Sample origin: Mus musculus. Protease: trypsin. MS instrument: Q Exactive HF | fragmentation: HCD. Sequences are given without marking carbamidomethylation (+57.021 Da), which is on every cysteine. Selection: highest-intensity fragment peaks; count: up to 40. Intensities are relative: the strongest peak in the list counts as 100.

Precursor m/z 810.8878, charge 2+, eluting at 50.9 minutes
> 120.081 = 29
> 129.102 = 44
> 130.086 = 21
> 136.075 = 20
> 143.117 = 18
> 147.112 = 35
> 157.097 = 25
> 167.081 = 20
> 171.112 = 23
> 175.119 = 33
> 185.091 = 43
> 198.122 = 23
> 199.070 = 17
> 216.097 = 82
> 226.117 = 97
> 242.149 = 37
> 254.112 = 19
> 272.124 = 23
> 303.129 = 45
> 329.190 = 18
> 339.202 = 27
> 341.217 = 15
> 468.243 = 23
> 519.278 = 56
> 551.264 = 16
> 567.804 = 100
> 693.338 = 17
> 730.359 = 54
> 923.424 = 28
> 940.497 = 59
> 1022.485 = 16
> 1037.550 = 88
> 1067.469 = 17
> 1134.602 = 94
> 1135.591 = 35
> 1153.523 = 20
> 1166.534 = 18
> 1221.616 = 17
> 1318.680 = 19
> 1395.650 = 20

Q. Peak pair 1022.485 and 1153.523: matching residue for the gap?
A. The spacing comes out at 131.038. That corresponds to methionine (M), residue mass 131.040.

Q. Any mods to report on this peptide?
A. No, none to report.

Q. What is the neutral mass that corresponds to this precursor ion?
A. Mass (neutral) 1619.761 Da, computed as (m/z − 1.00728) × 2.

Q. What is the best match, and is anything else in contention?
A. PQLEMVTEAATDTSK (prob. 0.99)

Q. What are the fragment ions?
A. [(226.117, "b2"), (129.102, "y1-18"), (147.112, "y1"), (923.424, "y9"), (339.202, "b3"), (272.124, "int. EAA"), (198.122, "a2"), (468.243, "b4"), (130.086, "y1-17"), (1395.650, "y13"), (1153.523, "y11"), (254.112, "int. EAA-18"), (693.338, "y7"), (1022.485, "y10"), (551.264, "y5")]

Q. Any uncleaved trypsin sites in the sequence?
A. No.

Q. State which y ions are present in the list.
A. y1, y5, y7, y9, y10, y11 and y13.